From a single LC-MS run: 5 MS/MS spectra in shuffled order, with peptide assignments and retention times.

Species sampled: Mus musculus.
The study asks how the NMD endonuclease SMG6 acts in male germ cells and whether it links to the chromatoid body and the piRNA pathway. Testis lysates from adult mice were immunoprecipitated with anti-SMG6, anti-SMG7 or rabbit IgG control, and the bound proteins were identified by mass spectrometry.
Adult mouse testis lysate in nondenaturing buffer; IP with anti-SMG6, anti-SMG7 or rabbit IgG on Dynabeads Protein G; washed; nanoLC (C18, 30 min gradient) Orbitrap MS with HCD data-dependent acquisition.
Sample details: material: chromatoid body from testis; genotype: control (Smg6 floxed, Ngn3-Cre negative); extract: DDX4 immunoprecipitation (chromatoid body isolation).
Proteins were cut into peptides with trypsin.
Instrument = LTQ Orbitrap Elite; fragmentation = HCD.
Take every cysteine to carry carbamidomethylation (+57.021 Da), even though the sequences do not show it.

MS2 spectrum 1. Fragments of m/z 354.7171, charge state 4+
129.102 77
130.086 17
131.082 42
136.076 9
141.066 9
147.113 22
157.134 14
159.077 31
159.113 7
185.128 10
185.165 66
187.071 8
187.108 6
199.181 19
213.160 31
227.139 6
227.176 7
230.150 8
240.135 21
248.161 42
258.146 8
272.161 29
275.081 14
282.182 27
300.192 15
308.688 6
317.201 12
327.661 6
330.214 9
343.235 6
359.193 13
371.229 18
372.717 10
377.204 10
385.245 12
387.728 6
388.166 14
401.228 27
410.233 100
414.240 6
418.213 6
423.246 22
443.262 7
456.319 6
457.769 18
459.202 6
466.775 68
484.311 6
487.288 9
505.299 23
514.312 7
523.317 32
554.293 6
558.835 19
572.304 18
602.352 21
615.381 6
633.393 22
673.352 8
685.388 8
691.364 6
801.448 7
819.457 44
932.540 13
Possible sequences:
1. LVSALLGEKKETK [secure, 99%]
Peak labels:
129.102 77 y1-H2O
130.086 17 y1-NH3
131.082 42 SA-CO internal
136.076 9 ?
141.066 9 SA-H2O internal
147.113 22 y1
157.134 14 AL-CO internal
159.077 31 SA internal
159.113 7 VS-CO internal
185.128 10 AL internal
185.165 66 a2
187.071 8 GE internal
187.108 6 VS internal
199.181 19 LL-CO internal
213.160 31 b2
227.139 6 ?
227.176 7 LL internal
230.150 8 y2-H2O
240.135 21 EK-H2O internal
248.161 42 y2
258.146 8 EK internal
272.161 29 SAL internal
275.081 14 ?
282.182 27 b3-H2O
300.192 15 b3
308.688 6 y5-NH3++
317.201 12 y5++
327.661 6 ?
330.214 9 ?
343.235 6 a4
359.193 13 y3-H2O
371.229 18 b4
372.717 10 y6-H2O++
377.204 10 y3
385.245 12 SALL internal
387.728 6 ?
388.166 14 ?
401.228 27 y7-H2O++
410.233 100 y7++
414.240 6 ?
418.213 6 ?
423.246 22 ?
443.262 7 GEKK internal
456.319 6 a5
457.769 18 y8-H2O++
459.202 6 ?
466.775 68 y8++
484.311 6 b5
487.288 9 y4-H2O
505.299 23 y4
514.312 7 y9-H2O++
523.317 32 y9++
554.293 6 ?
558.835 19 y10++
572.304 18 ?
602.352 21 y11++
615.381 6 y5-H2O
633.393 22 y5
673.352 8 ?
685.388 8 ?
691.364 6 ?
801.448 7 y7-H2O
819.457 44 y7
932.540 13 y8
Recorded at 10.5 min

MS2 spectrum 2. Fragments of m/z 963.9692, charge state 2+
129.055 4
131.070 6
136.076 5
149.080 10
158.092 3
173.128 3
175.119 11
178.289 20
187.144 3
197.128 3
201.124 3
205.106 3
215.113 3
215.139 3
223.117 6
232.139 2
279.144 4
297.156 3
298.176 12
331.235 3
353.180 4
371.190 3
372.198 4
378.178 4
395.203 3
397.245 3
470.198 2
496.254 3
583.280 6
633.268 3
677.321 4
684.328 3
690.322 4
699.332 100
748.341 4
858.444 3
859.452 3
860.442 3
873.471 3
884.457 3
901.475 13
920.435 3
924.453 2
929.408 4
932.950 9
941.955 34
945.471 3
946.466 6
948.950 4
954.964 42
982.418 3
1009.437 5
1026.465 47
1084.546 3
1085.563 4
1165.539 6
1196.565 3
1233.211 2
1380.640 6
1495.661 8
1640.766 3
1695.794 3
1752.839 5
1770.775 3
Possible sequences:
1. LTTVDSQRPGGMTSTYGR [secure, 99%]
Peak labels:
129.055 4 ?
131.070 6 ?
136.076 5 Imm-Y
149.080 10 ?
158.092 3 y1-NH3
173.128 3 TV-CO internal
175.119 11 y1
178.289 20 ?
187.144 3 a2
197.128 3 b2-H2O
201.124 3 TV internal
205.106 3 ?
215.113 3 y2-NH3
215.139 3 b2
223.117 6 ?
232.139 2 y2
279.144 4 ?
297.156 3 ?
298.176 12 b3-H2O
331.235 3 ?
353.180 4 ?
371.190 3 ?
372.198 4 SQR internal
378.178 4 y3-NH3
395.203 3 y3
397.245 3 b4-H2O
470.198 2 ?
496.254 3 y4
583.280 6 y5
633.268 3 ?
677.321 4 ?
684.328 3 y6
690.322 4 y13-H2O++
699.332 100 y13++
748.341 4 y14-NH3++
858.444 3 ?
859.452 3 ?
860.442 3 ?
873.471 3 ?
884.457 3 b8-NH3
901.475 13 b8
920.435 3 ?
924.453 2 ?
929.408 4 y9
932.950 9 ?
941.955 34 ?
945.471 3 ?
946.466 6 ?
948.950 4 ?
954.964 42 prec-H2O++
982.418 3 ?
1009.437 5 y10-NH3
1026.465 47 y10
1084.546 3 ?
1085.563 4 ?
1165.539 6 y11-NH3
1196.565 3 ?
1233.211 2 ?
1380.640 6 y13-NH3
1495.661 8 y14-NH3
1640.766 3 ?
1695.794 3 b16
1752.839 5 b17
1770.775 3 ?
Recorded at 11.6 min

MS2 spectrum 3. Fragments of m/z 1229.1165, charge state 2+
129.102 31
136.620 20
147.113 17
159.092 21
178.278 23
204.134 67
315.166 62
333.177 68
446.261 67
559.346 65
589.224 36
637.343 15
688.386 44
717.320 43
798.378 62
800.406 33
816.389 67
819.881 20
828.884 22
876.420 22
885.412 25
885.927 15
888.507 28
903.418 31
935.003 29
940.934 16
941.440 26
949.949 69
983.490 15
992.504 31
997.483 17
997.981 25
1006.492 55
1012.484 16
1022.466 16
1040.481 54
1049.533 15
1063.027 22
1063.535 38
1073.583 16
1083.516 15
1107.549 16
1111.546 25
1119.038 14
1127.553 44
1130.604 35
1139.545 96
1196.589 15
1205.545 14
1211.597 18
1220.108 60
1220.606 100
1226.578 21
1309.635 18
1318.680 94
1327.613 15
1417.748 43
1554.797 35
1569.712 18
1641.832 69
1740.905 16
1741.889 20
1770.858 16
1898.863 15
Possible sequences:
1. WGTEDKVSHVSTGGGASLELLEGK [probable, 95%]
Peak labels:
129.102 31 y1-H2O
136.620 20 ?
147.113 17 y1
159.092 21 Imm-W
178.278 23 ?
204.134 67 y2
315.166 62 y3-H2O
333.177 68 y3
446.261 67 y4
559.346 65 y5
589.224 36 b5
637.343 15 ?
688.386 44 y6
717.320 43 b6
798.378 62 b7-H2O
800.406 33 ?
816.389 67 b7
819.881 20 b17-H2O++
828.884 22 b17++
876.420 22 b18-H2O++
885.412 25 b18++
885.927 15 ?
888.507 28 y8
903.418 31 b8
935.003 29 y19++
940.934 16 b19-H2O++
941.440 26 b19-NH3++
949.949 69 b19++
983.490 15 ?
992.504 31 ?
997.483 17 b20-H2O++
997.981 25 b20-NH3++
1006.492 55 b20++
1012.484 16 a9
1022.466 16 b9-H2O
1040.481 54 b9
1049.533 15 ?
1063.027 22 b21++
1063.535 38 b21++ isotope
1073.583 16 y11
1083.516 15 ?
1107.549 16 y22++
1111.546 25 a10
1119.038 14 b22-NH3++
1127.553 44 b22++
1130.604 35 y12
1139.545 96 b10
1196.589 15 ?
1205.545 14 ?
1211.597 18 ?
1220.108 60 prec-H2O++
1220.606 100 prec-NH3++
1226.578 21 b11
1309.635 18 ?
1318.680 94 y14
1327.613 15 b12
1417.748 43 y15
1554.797 35 y16
1569.712 18 b16
1641.832 69 y17
1740.905 16 y18
1741.889 20 ?
1770.858 16 ?
1898.863 15 b19
Recorded at 19.6 min

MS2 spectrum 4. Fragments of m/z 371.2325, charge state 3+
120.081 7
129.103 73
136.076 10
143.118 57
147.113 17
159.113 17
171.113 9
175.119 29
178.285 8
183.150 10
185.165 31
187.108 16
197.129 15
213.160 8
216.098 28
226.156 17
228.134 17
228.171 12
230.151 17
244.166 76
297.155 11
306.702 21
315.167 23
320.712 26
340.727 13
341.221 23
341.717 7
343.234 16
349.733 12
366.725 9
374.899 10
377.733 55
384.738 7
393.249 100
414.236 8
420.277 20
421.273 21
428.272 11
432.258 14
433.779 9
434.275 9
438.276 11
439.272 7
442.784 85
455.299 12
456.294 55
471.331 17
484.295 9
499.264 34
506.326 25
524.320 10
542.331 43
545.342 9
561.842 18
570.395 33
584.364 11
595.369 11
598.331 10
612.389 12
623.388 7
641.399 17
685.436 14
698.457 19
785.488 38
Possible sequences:
1. GGIVSQVKVPK [secure, 99%]
Peak labels:
120.081 7 ?
129.103 73 y1-H2O
136.076 10 ?
143.118 57 ?
147.113 17 y1
159.113 17 ?
171.113 9 ?
175.119 29 ?
178.285 8 ?
183.150 10 ?
185.165 31 ?
187.108 16 ?
197.129 15 ?
213.160 8 ?
216.098 28 ?
226.156 17 y2-H2O
228.134 17 b3
228.171 12 ?
230.151 17 ?
244.166 76 y2
297.155 11 VSQ-H2O internal
306.702 21 ?
315.167 23 VSQ internal
320.712 26 ?
340.727 13 ?
341.221 23 y6-NH3++
341.717 7 ?
343.234 16 y3
349.733 12 y6++
366.725 9 ?
374.899 10 ?
377.733 55 ?
384.738 7 y7-NH3++
393.249 100 y7++
414.236 8 b5
420.277 20 ?
421.273 21 ?
428.272 11 ?
432.258 14 ?
433.779 9 y8-H2O++
434.275 9 ?
438.276 11 ?
439.272 7 ?
442.784 85 y8++
455.299 12 QVKV internal
456.294 55 ?
471.331 17 y4
484.295 9 ?
499.264 34 ?
506.326 25 ?
524.320 10 ?
542.331 43 ?
545.342 9 ?
561.842 18 ?
570.395 33 y5
584.364 11 ?
595.369 11 ?
598.331 10 ?
612.389 12 ?
623.388 7 ?
641.399 17 ?
685.436 14 ?
698.457 19 y6
785.488 38 y7
Recorded at 11.9 min

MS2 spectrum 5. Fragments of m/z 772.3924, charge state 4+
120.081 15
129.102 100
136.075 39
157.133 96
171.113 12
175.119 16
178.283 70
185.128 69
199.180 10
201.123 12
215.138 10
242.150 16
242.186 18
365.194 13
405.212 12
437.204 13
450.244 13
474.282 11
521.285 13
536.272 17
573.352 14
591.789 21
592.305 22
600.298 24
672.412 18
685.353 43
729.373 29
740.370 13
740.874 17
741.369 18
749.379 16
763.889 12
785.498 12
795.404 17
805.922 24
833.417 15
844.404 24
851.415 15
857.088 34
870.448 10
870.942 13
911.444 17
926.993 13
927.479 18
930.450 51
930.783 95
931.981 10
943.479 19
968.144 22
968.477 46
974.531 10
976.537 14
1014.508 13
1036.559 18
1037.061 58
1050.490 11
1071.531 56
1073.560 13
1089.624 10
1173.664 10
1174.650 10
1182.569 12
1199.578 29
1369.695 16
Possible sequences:
1. ALLGYADNQCKLELQGIQGAVDHAAAFGR [secure, 99%]
Peak labels:
120.081 15 Imm-F
129.102 100 ?
136.075 39 Imm-Y
157.133 96 a2
171.113 12 LG internal
175.119 16 y1
178.283 70 ?
185.128 69 b2
199.180 10 ?
201.123 12 ?
215.138 10 ?
242.150 16 LQ internal
242.186 18 KL internal
365.194 13 y7++
405.212 12 LGYA internal
437.204 13 ?
450.244 13 y4
474.282 11 ?
521.285 13 y5
536.272 17 y11++
573.352 14 ?
591.789 21 y12-NH3++
592.305 22 ?
600.298 24 y12++
672.412 18 ?
685.353 43 y14++
729.373 29 y7
740.370 13 y15-H2O++
740.874 17 y15-NH3++
741.369 18 y15-NH3++ isotope
749.379 16 y15++
763.889 12 ?
785.498 12 ?
795.404 17 b14++
805.922 24 y16++
833.417 15 y23+++
844.404 24 y8
851.415 15 ?
857.088 34 y24+++
870.448 10 y17++
870.942 13 y17++ isotope
911.444 17 y25+++
926.993 13 y18++
927.479 18 ?
930.450 51 y26+++
930.783 95 y26+++ isotope
931.981 10 ?
943.479 19 y9
968.144 22 y27+++
968.477 46 y27+++ isotope
974.531 10 ?
976.537 14 ?
1014.508 13 y10
1036.559 18 ?
1037.061 58 ?
1050.490 11 ?
1071.531 56 y11
1073.560 13 ?
1089.624 10 ?
1173.664 10 ?
1174.650 10 ?
1182.569 12 y12-NH3
1199.578 29 y12
1369.695 16 y14
Recorded at 27.0 min